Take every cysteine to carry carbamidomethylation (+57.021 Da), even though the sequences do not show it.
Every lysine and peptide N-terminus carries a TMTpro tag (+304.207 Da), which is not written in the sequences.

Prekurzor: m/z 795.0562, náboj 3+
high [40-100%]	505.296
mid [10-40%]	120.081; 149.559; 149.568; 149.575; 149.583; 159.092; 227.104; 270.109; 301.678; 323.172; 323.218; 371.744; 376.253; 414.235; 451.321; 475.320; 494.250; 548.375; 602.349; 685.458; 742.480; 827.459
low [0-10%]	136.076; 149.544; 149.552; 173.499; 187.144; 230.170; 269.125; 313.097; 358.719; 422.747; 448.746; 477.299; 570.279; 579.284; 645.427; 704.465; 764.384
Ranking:
1. AEPPQCTSLAWSADGQTLF (low)
Neutral mass: 2382.147 Da
Peak labels: b1 +A = 376.25; b2 +E = 505.30; b3 +P = 602.35; b5 +PQ = 827.46; a2 = 477.30; int. PPQ = 323.17; imm F = 120.08; imm W = 159.09

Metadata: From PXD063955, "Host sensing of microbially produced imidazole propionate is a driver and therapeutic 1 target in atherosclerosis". The sample was prepared from Mus musculus. Proteins were cut into peptides with trypsin. Acquired on Orbitrap Fusion with HCD.